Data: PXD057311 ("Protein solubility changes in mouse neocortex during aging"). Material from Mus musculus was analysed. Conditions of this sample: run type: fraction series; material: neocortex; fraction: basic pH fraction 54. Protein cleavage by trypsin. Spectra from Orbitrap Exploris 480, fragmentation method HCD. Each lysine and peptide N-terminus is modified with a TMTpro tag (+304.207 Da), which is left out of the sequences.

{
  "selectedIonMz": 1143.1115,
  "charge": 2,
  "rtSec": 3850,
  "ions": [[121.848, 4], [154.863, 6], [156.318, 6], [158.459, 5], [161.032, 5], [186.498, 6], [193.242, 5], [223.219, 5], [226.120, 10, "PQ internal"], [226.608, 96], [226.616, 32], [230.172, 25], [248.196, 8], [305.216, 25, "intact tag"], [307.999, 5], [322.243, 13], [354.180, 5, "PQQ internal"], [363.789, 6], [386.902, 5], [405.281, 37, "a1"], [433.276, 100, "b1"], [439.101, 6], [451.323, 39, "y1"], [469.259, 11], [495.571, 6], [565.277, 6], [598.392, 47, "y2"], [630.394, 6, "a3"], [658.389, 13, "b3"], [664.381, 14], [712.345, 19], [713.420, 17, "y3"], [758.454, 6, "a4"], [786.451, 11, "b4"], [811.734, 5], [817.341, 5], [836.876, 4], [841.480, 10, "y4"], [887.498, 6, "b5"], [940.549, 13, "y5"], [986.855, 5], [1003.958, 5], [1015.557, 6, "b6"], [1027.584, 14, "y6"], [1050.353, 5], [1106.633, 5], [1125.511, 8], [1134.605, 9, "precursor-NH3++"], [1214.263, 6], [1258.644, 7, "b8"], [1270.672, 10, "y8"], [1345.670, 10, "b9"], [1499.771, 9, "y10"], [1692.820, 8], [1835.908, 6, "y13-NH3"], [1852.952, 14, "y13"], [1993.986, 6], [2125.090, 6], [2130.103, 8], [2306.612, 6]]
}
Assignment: QPQQTQENSVQDFK
Confidence: 99%
Modifications: only the fixed ones | Chemical formula: C86[13C]14H159N23[15N]4O33 | Share of listed intensity explained: 54% | Backbone bonds with an ion: 11 of 13 | Precursor neutral mass: 2284.208 Da | Stretches of unproven order: P2-Q3, E7-N8